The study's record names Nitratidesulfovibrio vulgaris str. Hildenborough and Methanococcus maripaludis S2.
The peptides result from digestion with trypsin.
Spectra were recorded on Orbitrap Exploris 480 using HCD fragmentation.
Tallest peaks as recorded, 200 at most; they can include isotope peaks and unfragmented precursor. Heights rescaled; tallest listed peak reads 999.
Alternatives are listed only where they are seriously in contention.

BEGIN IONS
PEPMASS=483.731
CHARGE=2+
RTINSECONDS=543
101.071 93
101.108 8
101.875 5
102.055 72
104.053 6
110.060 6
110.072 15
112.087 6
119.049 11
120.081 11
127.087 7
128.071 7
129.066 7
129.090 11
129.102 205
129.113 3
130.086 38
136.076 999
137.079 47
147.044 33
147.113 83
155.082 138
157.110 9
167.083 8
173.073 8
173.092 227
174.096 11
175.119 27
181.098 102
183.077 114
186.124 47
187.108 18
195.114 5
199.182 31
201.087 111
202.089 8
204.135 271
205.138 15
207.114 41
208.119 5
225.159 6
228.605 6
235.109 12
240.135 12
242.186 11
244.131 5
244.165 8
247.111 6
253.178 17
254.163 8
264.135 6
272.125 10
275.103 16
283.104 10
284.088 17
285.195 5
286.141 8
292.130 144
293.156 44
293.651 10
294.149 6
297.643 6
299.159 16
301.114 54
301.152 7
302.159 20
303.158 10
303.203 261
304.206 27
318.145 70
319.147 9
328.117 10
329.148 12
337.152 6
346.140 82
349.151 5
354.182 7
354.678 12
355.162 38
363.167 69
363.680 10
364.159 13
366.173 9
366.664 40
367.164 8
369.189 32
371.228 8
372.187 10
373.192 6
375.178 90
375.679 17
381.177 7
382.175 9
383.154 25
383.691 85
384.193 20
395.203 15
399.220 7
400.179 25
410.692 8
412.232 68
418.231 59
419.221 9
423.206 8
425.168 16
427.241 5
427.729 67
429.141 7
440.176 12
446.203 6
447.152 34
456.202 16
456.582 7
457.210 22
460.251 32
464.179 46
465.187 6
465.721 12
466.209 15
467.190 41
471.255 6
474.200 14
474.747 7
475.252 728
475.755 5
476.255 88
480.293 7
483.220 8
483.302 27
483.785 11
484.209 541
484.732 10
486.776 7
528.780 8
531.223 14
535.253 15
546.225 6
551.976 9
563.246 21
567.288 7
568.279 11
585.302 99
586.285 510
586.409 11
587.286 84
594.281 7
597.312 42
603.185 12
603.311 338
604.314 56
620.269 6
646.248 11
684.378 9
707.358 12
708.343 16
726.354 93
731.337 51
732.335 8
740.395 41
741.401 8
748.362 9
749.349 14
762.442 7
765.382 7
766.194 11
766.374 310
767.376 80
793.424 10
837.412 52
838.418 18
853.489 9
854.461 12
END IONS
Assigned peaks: 175.12 [y1 +R] | 395.20 [y3 +GY] | 766.37 [y6 +IEE] | 383.69 [y6++] | 837.41 [y7 +A] | 201.09 [b2 +EA] | 157.11 [y1-H2O] | 318.15 [y5-H2O++] | 748.36 [y6-H2O] | 749.35 [y6-NH3] | 375.18 [y6-NH3++] | 410.69 [y7-NH3++] | 183.08 [b2-H2O] | 102.06 [a1] | 173.09 [a2] | 112.09 [Imm-R-NH3] | 129.11 [Imm-R] | 136.08 [Imm-Y] | 137.08 [Imm-Y isotope] | 174.10 [a2 isotope] | 202.09 [b2 isotope] | 375.68 [y6-NH3++ isotope] | 384.19 [y6++ isotope] | 767.38 [y6 isotope] | 838.42 [y7 isotope]
Putative peptide: EAIEEGYR
ID confidence: moderate
Other possibilities: none
Neutral mass: 965.447 Da